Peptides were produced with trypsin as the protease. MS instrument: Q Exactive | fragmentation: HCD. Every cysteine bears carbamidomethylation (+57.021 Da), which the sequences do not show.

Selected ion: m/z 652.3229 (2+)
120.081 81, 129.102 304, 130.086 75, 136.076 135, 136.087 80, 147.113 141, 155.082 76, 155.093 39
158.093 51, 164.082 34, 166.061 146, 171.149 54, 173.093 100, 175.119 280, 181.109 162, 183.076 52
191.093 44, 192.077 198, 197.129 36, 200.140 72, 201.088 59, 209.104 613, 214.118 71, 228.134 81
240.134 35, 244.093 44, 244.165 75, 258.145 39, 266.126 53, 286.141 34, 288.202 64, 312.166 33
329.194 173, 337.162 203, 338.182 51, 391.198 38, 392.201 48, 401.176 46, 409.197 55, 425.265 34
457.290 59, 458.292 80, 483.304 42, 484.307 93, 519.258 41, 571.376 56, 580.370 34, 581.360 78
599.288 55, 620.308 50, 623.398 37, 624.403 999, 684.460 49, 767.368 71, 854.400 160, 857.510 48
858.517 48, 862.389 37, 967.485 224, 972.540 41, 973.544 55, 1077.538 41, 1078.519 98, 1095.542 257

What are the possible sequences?
1) AHQLSFTTNER 99%

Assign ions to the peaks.
120.081 [immonium F]; 158.093 [y(1)-NH3]; 175.119 [y(1)]; 181.109 [a(2)]; 191.093 [b(2)-H2O]; 209.104 [b(2)]; 337.162 [b(3)]; 401.176 [y(3)-NH3]; 519.258 [y(4)]; 620.308 [y(5)]; 767.368 [y(6)]; 854.400 [y(7)]; 967.485 [y(8)]; 1077.538 [y(9)-H2O]; 1078.519 [y(9)-NH3]; 1095.542 [y(9)]

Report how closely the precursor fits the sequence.
The calculated m/z equals 652.3231; accordingly, the error equals -0.3 ppm.

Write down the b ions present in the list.
b2 and b3.